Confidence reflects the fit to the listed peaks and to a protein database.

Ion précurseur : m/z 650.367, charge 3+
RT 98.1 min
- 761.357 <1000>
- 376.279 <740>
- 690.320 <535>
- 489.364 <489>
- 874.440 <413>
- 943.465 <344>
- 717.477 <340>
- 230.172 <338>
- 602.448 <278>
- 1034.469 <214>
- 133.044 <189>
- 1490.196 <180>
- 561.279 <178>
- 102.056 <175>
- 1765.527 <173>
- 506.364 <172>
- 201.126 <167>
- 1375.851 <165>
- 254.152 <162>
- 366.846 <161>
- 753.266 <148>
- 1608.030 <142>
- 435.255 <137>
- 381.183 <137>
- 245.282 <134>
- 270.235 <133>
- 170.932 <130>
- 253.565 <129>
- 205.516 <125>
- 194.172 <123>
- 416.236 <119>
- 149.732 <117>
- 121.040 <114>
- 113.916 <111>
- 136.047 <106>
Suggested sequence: (tmt)-SEDEALC(cam)VVDLLK(tmt)
Confidence: confident
Modified residues: a TMT 6/10/11-plex tag on the N-terminus, carbamidomethylation on C7 and a TMT 6/10/11-plex tag on K13
Elemental formula: C79[13C]8H147N17[15N]2O28S
Share of listed intensity explained: 59%
Source protein: Kinectin (Ktn1, Q61595)
Protein positions: 300-312
Observed mass: 1948.079 Da
Stretches of unproven order: S1-D3
Peak identities: imm(E) 102.06 | imm(C(cam)) 133.04 | intact tag 230.17 | y1 376.28 | y2 489.36 | b3 561.28 | y3 602.45 | b4 690.32 | y4 717.48 | b5 761.36 | b6 874.44 | b7 1034.47

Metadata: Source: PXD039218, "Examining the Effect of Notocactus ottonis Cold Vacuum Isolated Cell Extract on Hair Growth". Recorded for this sample: organism: Mus musculus; material: skin; treatment: vehicle (propylene glycol, ethanol, water); time: 1 week; fraction: 4. Peptides were generated by digestion with trypsin. Recorded with HCD fragmentation (instrument: Q Exactive).